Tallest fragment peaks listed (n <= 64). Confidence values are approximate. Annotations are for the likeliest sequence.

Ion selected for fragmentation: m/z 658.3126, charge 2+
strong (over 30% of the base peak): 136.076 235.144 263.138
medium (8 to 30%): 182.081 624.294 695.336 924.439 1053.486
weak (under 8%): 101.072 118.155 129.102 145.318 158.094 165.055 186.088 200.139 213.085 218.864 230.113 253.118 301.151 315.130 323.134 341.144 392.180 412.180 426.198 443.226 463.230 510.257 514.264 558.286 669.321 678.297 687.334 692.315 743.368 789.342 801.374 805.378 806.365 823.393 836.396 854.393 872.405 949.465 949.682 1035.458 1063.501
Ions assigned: 182.081: y1+ | 253.118: y2+ | 624.294: y5+ | 695.336: y6+ | 823.393: y7+ | 924.439: y8+ | 1053.486: y9+ | 263.138: b2+ | 392.180: b3+ | 949.465: b8+ | 1063.501: b9+ | 805.378: y7-H2O+ | 806.365: y7-NH3+ | 235.144: a2+ | 158.094: internal NA-CO | 186.088: internal NA | 200.139: internal AK | 230.113: internal TQ | 301.151: internal TQA | 315.130: internal ENA | 443.226: internal AKEN | 136.076: Imm-Y
Rank 1: YVETQAKENAY
Estimated confidence: firm
Modified residues: none | Calculated mass: 1314.6092 Da | Explained intensity: 79% | Bond coverage: 8 of 10 | From protein: Eukaryotic translation initiation factor 3 subunit K (EIF3K, Q9UBQ5) | Position in protein: 32-42 | Protein's organism: Homo sapiens | Observed mass: 1314.611 Da

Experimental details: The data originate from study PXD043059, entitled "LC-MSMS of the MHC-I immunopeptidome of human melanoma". Taxon: Homo sapiens. Take into account that no protease digestion was applied to these peptides. Instrument used: orbitrap.